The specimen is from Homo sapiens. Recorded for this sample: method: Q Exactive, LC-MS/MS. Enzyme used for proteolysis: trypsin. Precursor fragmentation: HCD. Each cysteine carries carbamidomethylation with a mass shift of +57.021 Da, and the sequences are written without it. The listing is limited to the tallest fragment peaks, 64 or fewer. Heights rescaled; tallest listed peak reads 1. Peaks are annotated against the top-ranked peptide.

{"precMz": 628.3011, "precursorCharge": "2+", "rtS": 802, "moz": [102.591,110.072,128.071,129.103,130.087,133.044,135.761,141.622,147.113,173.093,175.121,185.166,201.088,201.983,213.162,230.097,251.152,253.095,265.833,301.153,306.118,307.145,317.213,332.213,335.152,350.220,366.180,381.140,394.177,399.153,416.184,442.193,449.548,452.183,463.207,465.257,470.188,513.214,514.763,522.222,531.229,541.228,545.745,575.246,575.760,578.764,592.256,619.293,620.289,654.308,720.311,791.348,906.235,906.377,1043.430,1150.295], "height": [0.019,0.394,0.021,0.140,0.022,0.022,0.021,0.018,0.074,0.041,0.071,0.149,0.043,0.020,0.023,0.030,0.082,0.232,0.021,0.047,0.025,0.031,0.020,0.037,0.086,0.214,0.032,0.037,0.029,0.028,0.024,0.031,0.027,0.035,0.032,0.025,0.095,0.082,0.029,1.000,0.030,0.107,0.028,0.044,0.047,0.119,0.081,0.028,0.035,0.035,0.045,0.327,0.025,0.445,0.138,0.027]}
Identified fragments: 175.121 is y1 | 335.152 is y2 | 463.207 is y3 | 592.256 is y4 | 720.311 is y5 | 791.348 is y6 | 906.377 is y7 | 1043.430 is y8 | 522.222 is y8++ | 578.764 is y9++ | 213.162 is b2 | 350.220 is b3 | 513.214 is y8-H2O++ | 332.213 is b3-H2O | 185.166 is a2 | 619.293 is precursor-H2O++ | 251.152 is int. LH | 253.095 is int. HD | 366.180 is int. LHD | 110.072 is H immonium | 133.044 is C(cam) immonium
Best hit: VLHDAQQ[+0.9840]QCR
Estimated confidence: fairly high, 85%
Other possibilities: VLHDAQQQ[+0.9840]CR, very low, 10%
Modifications: deamidation on Q7; Molecular formula: C50H82N18O18S; Calculated mass: 1254.5775 Da; Mass error: +8.1 ppm; Protein: 2-hydroxyacyl-CoA lyase 2 (ILVBL, A1L0T0); Neutral mass: 1254.588 Da